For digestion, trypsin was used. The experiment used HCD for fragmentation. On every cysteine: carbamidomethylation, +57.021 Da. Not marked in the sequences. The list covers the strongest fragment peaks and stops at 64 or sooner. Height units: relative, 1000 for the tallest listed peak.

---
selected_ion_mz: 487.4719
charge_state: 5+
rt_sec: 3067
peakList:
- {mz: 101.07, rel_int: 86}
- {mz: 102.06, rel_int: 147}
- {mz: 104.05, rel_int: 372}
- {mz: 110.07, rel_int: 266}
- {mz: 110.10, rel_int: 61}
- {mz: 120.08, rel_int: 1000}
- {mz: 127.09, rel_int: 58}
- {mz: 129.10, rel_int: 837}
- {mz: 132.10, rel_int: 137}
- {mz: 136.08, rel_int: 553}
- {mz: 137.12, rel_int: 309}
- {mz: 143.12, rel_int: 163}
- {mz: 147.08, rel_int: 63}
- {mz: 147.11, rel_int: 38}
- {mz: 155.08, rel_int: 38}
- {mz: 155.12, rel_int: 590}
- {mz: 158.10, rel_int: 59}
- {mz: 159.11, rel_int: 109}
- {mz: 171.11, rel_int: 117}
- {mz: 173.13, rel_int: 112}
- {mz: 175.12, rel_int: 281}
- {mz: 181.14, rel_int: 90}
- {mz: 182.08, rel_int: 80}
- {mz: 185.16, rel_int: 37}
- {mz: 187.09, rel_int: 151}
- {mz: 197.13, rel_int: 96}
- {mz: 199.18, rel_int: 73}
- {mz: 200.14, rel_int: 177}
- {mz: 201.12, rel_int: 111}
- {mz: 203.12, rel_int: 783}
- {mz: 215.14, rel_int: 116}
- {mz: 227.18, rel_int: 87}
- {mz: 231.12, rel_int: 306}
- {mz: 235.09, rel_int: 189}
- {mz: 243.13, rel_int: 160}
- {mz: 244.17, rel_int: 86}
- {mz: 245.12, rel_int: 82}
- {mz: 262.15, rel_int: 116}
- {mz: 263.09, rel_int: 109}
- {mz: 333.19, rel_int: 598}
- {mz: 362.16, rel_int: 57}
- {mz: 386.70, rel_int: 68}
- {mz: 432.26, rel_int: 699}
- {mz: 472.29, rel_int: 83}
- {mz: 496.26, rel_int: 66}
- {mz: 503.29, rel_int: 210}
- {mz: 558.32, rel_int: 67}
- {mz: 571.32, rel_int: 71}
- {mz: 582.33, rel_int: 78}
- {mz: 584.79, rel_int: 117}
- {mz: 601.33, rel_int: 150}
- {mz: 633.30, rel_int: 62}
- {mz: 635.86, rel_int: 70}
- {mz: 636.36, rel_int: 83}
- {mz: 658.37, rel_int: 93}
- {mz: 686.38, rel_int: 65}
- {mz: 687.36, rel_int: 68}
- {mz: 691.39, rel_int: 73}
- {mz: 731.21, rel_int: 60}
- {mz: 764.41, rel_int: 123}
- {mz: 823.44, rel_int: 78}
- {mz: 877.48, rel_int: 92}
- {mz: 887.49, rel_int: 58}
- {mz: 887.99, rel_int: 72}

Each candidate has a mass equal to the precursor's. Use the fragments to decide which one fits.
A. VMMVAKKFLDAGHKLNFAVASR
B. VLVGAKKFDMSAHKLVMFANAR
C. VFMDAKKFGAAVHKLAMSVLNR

Answer: A

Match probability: 99%
Peaks accounted for: 104.05 (immonium M) | 110.07 (immonium H) | 120.08 (immonium F) | 143.12 (VA-CO internal) | 171.11 (VA internal) | 175.12 (y(1)) | 200.14 (AK internal) | 203.12 (a(2)) | 231.12 (b(2)) | 235.09 (MM-CO internal) | 245.12 (y(2)-NH3) | 262.15 (y(2)) | 263.09 (MM internal) | 333.19 (y(3)) | 362.16 (b(3)) | 432.26 (y(4)) | 503.29 (y(5)) | 635.86 (y(12) 2+) | 636.36 (y(12) 2+ isotope) | 658.37 (y(18) 3+) | 691.39 (y(19) 3+) | 764.41 (y(7)) | 823.44 (y(15) 2+) | 877.48 (y(8)) | 887.49 (y(16) 2+) | 887.99 (y(16) 2+ isotope)